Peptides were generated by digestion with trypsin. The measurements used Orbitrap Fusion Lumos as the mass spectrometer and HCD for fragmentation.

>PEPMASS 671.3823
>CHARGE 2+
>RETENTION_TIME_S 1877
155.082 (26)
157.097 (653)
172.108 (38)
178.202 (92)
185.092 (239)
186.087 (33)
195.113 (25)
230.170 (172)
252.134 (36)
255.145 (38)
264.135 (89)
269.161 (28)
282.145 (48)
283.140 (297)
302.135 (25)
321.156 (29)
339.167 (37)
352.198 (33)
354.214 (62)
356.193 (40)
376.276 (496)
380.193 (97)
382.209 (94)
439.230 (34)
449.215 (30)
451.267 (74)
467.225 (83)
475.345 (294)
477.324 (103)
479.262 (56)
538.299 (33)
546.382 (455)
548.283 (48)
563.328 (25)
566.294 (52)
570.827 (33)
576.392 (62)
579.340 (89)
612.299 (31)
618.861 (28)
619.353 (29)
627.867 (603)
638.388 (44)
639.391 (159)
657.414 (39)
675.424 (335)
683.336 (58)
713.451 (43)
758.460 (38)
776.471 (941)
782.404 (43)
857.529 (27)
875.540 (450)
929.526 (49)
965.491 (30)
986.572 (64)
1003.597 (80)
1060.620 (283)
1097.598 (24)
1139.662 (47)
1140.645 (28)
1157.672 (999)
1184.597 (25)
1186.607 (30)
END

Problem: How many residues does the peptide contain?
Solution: Its length is 11 residues.

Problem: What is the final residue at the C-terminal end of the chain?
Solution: Lysine (K).

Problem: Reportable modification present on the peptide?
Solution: Yes; a TMT 6/10/11-plex tag on K11.

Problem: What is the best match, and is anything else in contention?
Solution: SPPGQVTEAVK[+229.1629]
ID confidence: very high

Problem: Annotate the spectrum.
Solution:
mz,ion
155.082,int PG
157.097,a2
185.092,b2
186.087,int GQ
195.113,int PP
230.170,tag ion
252.134,int PPG
264.135,b3-H2O
282.145,b3
283.140,int PGQ
302.135,int TEA
321.156,b4-H2O
339.167,b4
376.276,y1
380.193,int PPGQ
382.209,int PGQV
439.230,a5
449.215,b5-H2O
467.225,b5
475.345,y2
479.262,int PPGQV
538.299,a6
546.382,y3
548.283,b6-H2O
566.294,b6
570.827,y9-NH3^2
579.340,y9^2
612.299,int PGQVTE
618.861,y10-H2O^2
619.353,y10-NH3^2
627.867,y10^2
657.414,y4-H2O
675.424,y4
758.460,y5-H2O
776.471,y5
857.529,y6-H2O
875.540,y6
986.572,y7-NH3
1003.597,y7
1060.620,y8
1139.662,y9-H2O
1140.645,y9-NH3
1157.672,y9

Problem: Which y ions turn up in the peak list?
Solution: y1, y2, y3, y4, y5, y6, y7, y8, y9 and y10.

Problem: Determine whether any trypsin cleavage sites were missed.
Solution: The peptide contains none.